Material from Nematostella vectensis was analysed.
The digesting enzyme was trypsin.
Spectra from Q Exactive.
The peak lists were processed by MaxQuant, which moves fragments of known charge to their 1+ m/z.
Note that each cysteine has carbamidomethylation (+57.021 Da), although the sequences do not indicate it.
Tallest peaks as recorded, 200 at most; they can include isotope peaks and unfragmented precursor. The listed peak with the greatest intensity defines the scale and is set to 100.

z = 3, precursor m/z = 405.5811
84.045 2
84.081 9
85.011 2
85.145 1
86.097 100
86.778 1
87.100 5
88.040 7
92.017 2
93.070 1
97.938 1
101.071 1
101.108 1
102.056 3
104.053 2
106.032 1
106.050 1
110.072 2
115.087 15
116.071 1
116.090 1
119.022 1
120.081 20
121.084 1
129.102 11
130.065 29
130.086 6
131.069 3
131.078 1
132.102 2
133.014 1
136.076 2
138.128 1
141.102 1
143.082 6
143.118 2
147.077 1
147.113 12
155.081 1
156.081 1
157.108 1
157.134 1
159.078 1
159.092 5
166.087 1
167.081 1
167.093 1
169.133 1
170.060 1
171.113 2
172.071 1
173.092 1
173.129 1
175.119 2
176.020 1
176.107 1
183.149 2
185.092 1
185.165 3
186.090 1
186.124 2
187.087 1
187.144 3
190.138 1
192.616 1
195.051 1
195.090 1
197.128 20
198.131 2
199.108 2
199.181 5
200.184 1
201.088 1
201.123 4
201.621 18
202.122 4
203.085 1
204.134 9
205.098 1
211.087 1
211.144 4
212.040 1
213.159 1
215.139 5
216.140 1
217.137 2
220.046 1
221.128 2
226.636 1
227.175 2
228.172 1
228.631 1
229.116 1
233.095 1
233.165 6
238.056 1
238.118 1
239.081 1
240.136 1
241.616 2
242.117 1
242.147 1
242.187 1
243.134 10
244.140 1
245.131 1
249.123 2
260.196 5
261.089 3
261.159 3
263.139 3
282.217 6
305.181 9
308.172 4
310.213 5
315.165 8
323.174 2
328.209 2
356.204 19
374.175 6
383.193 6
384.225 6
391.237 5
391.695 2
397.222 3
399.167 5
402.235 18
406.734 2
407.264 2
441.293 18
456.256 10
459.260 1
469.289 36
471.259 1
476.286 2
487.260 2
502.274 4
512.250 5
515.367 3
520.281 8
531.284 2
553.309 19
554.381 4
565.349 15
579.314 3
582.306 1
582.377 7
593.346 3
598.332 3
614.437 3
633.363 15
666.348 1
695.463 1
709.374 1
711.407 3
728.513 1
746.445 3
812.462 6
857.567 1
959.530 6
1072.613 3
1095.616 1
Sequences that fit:
1) RAAGIILEMIK, 99%
PTMs: none; Error: -0.2 ppm; Matched intensity: 42%; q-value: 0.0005; Measured neutral mass: 1213.721 Da; Order not fixed by the main ion series: R1-G4
Labelled peaks: 84.045 -> E-H2O immonium, 84.081 -> K-NH3 immonium, 86.097 -> L/I immonium, 87.100 -> L/I immonium isotope, 101.108 -> K immonium, 102.056 -> E immonium, 104.053 -> M immonium, 129.102 -> y1-H2O, 130.086 -> y1-NH3, 147.113 -> y1, 226.636 -> b5-NH3^2, 242.187 -> y2-H2O, 260.196 -> y2, 328.209 -> a4, 356.204 -> b4, 374.175 -> internal LEM, 391.237 -> y3, 441.293 -> a5, 469.289 -> b5, 487.260 -> internal ILEM, 502.274 -> y4-H2O, 520.281 -> y4, 554.381 -> a6, 565.349 -> b6-NH3, 582.377 -> b6, 633.363 -> y5, 695.463 -> b7, 746.445 -> y6